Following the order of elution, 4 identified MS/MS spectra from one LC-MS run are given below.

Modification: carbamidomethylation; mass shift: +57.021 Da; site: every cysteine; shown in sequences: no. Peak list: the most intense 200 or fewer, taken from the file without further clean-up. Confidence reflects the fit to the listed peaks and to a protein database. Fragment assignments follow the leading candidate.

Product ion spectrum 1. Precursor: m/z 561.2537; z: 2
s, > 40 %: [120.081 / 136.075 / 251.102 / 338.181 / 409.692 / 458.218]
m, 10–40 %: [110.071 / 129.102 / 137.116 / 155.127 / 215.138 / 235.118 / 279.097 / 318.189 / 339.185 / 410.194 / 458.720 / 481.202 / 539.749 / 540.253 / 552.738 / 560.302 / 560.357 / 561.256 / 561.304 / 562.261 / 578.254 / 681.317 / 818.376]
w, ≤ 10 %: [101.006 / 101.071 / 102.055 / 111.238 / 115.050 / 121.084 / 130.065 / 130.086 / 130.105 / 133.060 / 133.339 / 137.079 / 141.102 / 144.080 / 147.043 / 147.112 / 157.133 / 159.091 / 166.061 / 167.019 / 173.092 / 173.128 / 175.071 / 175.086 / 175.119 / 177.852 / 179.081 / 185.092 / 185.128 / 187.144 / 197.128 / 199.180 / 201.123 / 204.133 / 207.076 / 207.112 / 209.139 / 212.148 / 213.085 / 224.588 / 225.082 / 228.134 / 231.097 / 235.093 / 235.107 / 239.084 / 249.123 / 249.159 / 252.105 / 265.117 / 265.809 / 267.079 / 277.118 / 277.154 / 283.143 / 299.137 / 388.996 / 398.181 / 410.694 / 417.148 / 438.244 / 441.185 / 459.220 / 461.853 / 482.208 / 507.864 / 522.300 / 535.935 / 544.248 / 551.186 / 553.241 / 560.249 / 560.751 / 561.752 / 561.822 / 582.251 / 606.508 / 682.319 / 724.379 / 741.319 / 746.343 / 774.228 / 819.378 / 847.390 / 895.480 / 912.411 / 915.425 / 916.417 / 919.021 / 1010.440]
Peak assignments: 102.055 is immonium E | 110.071 is immonium H | 136.075 is immonium Y | 137.079 is immonium Y iso1 | 175.119 is y1 | 179.081 is a1 | 207.076 is b1 | 235.118 is int PH | 251.102 is int DY-CO | 252.105 is int DY-CO iso1 | 279.097 is int DY | 338.181 is y2 | 339.185 is y2 iso1 | 409.692 is y6++ | 410.194 is y6++ iso1 | 410.694 is y6++ iso2 | 441.185 is b3 | 458.218 is y7++ | 458.720 is y7++ iso1 | 459.220 is y7++ iso2 | 481.202 is int HVED | 482.208 is int HVED iso1 | 552.738 is parent-NH3++ | 553.241 is parent-NH3++ iso1 | 561.256 is parent++ | 578.254 is int PHVED | 582.251 is y4 | 681.317 is y5 | 682.319 is y5 iso1 | 741.319 is int PHVEDY | 818.376 is y6 | 819.378 is y6 iso1 | 915.425 is y7
Sequences that fit:
1) [+43.0058]-YPHVEDYR | 98%
PTMs: carbamylation on the N-terminus
Elemental formula: C50H68N14O16
Theoretical neutral mass: 1120.4938 Da
Backbone bonds with an ion: 6 of 7
Order taken from the database: E5-D6

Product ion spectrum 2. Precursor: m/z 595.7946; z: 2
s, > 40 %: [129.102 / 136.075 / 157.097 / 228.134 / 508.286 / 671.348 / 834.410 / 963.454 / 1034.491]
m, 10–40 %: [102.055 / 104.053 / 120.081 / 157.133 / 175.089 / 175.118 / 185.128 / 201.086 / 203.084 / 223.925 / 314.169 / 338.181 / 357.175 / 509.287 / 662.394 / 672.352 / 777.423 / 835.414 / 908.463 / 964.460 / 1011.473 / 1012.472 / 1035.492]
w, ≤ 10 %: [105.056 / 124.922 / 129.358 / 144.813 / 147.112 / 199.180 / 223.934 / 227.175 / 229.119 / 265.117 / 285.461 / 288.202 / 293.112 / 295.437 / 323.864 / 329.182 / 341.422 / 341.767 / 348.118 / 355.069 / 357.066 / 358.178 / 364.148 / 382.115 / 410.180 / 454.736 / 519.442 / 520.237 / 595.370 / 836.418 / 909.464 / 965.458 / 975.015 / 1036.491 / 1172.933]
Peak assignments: 102.055 is immonium E | 129.102 is a1 | 136.075 is immonium Y | 157.097 is b1 | 175.118 is y1 | 201.086 is int AE | 228.134 is b2 | 265.117 is int EY-CO | 293.112 is int EY | 329.182 is a3 | 338.181 is y2 | 357.175 is b3 | 358.178 is b3 iso1 | 364.148 is int AEY | 508.286 is y4 | 509.287 is y4 iso1 | 520.237 is b4 | 671.348 is y5 | 672.352 is y5 iso1 | 834.410 is y6 | 835.414 is y6 iso1 | 836.418 is y6 iso2 | 963.454 is y7 | 964.460 is y7 iso1 | 965.458 is y7 iso2 | 1034.491 is y8 | 1035.492 is y8 iso1 | 1036.491 is y8 iso2
Sequences that fit:
1) [+43.0058]-LAEYYGLYR | 99%
PTMs: carbamylation on the N-terminus
Elemental formula: C56H79N13O16
Theoretical neutral mass: 1189.5768 Da
Backbone bonds with an ion: 7 of 8
Order taken from the database: G6-L7

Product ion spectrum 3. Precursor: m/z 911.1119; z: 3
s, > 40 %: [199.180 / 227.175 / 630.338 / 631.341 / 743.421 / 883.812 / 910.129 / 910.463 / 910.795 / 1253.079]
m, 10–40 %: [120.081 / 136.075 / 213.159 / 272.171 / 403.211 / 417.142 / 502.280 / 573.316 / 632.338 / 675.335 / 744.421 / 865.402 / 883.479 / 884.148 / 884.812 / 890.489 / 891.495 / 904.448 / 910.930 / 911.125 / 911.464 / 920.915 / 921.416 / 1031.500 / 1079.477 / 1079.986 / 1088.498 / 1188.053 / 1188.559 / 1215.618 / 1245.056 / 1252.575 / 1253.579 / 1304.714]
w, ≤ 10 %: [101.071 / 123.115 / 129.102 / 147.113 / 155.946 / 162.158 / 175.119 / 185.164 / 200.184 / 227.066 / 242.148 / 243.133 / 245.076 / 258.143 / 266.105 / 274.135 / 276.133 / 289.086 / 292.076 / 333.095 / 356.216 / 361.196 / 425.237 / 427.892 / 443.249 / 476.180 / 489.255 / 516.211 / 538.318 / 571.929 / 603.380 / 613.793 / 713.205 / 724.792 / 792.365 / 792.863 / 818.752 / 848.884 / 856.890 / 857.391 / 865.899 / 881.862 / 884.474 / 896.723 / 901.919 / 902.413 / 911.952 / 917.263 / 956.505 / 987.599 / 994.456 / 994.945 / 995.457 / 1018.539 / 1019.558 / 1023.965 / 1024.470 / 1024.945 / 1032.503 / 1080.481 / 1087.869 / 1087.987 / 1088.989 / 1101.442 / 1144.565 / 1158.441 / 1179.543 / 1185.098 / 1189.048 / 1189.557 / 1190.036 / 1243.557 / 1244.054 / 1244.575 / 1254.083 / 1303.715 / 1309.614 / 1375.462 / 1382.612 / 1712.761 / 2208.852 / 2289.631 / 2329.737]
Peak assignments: 101.071 is immonium Q | 120.081 is immonium F | 175.119 is y1 | 199.180 is a2 | 200.184 is a2 iso1 | 227.066 is int ED-H2O | 227.175 is b2 | 242.148 is int LQ | 243.133 is y4-NH3++ | 245.076 is int ED | 272.171 is y2 | 276.133 is int FQ | 356.216 is b3 | 403.211 is y3 | 425.237 is b4-H2O | 443.249 is b4 | 502.280 is y4 | 538.318 is b5-H2O | 573.316 is y5 | 630.338 is y6 | 631.341 is y6 iso1 | 743.421 is y7 | 744.421 is y7 iso1 | 792.365 is b13++ | 792.863 is b13++ iso1 | 856.890 is b14++ | 857.391 is b14++ iso1 | 890.489 is y8 | 891.495 is y8 iso1 | 920.915 is b15++ | 921.416 is b15++ iso1 | 994.456 is b16++ | 1018.539 is y9 | 1023.965 is y17++ | 1024.470 is y17++ iso1 | 1079.477 is y18-NH3++ | 1079.986 is y18-NH3++ iso1 | 1080.481 is y18-NH3++ iso2 | 1087.987 is y18++ | 1088.498 is y18++ iso1 | 1179.543 is y20-NH3++ | 1188.053 is y20++ | 1188.559 is y20++ iso1 | 1243.557 is y21-H2O++ | 1244.054 is y21-H2O++ iso1 | 1252.575 is y21++ | 1253.079 is y21++ iso1 | 1253.579 is y21++ iso2 | 1254.083 is y21++ iso3 | 1712.761 is b14
Sequences that fit:
1) LLESLQENHFQEDEQFLGAVMPR picked at isotope +1 | 90%
PTMs: none
Elemental formula: C120H184N32O39S
Theoretical neutral mass: 2729.3119 Da
Backbone bonds with an ion: 15 of 22
Order taken from the database: E7-D13

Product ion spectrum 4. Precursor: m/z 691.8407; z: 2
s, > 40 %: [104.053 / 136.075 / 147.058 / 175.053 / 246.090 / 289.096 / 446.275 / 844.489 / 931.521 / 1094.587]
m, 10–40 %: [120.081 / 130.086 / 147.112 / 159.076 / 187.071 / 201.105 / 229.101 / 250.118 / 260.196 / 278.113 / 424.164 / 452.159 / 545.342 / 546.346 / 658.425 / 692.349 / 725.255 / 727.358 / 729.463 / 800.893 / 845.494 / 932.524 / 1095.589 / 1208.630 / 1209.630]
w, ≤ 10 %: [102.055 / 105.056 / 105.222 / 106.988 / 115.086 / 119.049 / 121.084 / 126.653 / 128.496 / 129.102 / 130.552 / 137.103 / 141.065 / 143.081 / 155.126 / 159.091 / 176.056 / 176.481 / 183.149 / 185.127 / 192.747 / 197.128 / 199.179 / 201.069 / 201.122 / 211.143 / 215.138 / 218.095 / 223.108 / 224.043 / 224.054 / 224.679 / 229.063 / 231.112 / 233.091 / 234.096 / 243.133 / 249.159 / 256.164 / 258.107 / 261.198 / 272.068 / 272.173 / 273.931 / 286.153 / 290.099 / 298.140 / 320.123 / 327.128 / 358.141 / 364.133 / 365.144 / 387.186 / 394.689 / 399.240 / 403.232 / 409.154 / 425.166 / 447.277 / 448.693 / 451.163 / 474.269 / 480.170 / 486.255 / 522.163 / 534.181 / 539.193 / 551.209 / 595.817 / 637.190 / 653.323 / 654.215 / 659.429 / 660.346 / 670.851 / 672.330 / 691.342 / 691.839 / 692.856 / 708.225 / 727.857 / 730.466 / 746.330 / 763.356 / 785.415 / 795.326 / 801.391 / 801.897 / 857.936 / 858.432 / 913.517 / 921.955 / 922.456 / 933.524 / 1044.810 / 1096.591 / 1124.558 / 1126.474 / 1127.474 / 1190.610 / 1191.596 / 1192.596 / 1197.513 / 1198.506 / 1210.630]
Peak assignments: 104.053 is immonium M | 105.056 is immonium M iso1 | 129.102 is y1-H2O | 130.086 is y1-NH3 | 136.075 is immonium Y | 147.058 is a1 | 147.112 is y1 | 159.076 is int DA-CO | 159.091 is immonium W | 175.053 is b1 | 176.056 is b1 iso1 | 185.127 is int AI | 187.071 is int DA | 250.118 is int NY-CO | 260.196 is y2 | 261.198 is y2 iso1 | 272.068 is b2-NH3 | 278.113 is int NY | 286.153 is int VW | 289.096 is b2 | 290.099 is b2 iso1 | 365.144 is int NYS | 387.186 is int SDAI | 399.240 is int IVW | 424.164 is a3 | 425.166 is a3 iso1 | 446.275 is y3 | 447.277 is y3 iso1 | 452.159 is b3 | 480.170 is int NYSD | 522.163 is b4-NH3 | 539.193 is b4 | 545.342 is y4 | 546.346 is y4 iso1 | 595.817 is y10-H2O++ | 637.190 is b5-NH3 | 654.215 is b5 | 658.425 is y5 | 659.429 is y5 iso1 | 691.839 is parent++ | 708.225 is b6-NH3 | 725.255 is b6 | 729.463 is y6 | 730.466 is y6 iso1 | 844.489 is y7 | 845.494 is y7 iso1 | 913.517 is y8-H2O | 931.521 is y8 | 932.524 is y8 iso1 | 933.524 is y8 iso2 | 1094.587 is y9 | 1095.589 is y9 iso1 | 1096.591 is y9 iso2 | 1190.610 is y10-H2O | 1191.596 is y10-NH3 | 1192.596 is y10-NH3 iso1 | 1208.630 is y10 | 1209.630 is y10 iso1 | 1210.630 is y10 iso2
Sequences that fit:
1) [+43.0058]-MNYSDAIVWLK | 99%
PTMs: carbamylation on the N-terminus
Elemental formula: C63H95N15O18S
Theoretical neutral mass: 1381.6700 Da
Backbone bonds with an ion: 10 of 10
Order taken from the database: none

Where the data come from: This sample is of Homo sapiens origin. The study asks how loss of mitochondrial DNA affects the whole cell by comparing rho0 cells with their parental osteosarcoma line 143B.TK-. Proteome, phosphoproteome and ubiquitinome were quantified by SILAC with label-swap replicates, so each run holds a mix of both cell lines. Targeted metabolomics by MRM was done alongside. Conditions of this sample: material: cells; strain: 143B.TK- and its rho0 derivative (mixed); method: SILAC labelling, Q Exactive; silac mix: rho0 cells versus parental 143B.TK- cells; fraction: pH 6. The peptides result from digestion with trypsin. Fragmentation type: HCD.